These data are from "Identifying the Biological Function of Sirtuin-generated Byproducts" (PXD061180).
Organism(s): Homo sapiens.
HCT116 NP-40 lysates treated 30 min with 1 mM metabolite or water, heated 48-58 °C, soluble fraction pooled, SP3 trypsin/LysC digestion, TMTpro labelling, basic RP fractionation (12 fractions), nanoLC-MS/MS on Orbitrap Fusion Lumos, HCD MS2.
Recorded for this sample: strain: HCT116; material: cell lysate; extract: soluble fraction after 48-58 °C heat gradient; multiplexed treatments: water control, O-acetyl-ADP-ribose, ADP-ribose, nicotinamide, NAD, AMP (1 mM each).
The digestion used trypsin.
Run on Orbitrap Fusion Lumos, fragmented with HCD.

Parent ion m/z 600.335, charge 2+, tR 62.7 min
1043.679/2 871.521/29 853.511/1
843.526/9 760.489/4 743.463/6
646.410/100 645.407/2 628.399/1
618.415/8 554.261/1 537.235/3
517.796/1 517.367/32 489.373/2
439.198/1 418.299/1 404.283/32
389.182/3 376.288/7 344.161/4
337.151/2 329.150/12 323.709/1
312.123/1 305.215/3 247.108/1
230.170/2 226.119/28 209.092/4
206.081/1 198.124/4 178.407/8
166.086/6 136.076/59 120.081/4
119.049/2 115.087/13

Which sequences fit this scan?
* (+304.21)-VIEPQYF [99%]

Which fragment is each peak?
646.410 (b3) | 136.076 (immonium Y) | 517.367 (b2) | 404.283 (b1) | 871.521 (b5) | 226.119 (internal-PQ) | 329.150 (y2) | 843.526 (a5) | 618.415 (a3) | 376.288 (a1) | 166.086 (y1) | 743.463 (b4) | 120.081 (immonium F) | 198.124 (internal-PQ-CO) | 305.215 (intact tag) | 389.182 (internal-PQY) | 537.235 (y4-NH3) | 489.373 (a2) | 554.261 (y4) | 628.399 (b3-H2O) | 853.511 (b5-H2O) | 439.198 (y3-H2O)

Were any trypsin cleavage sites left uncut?
There are none.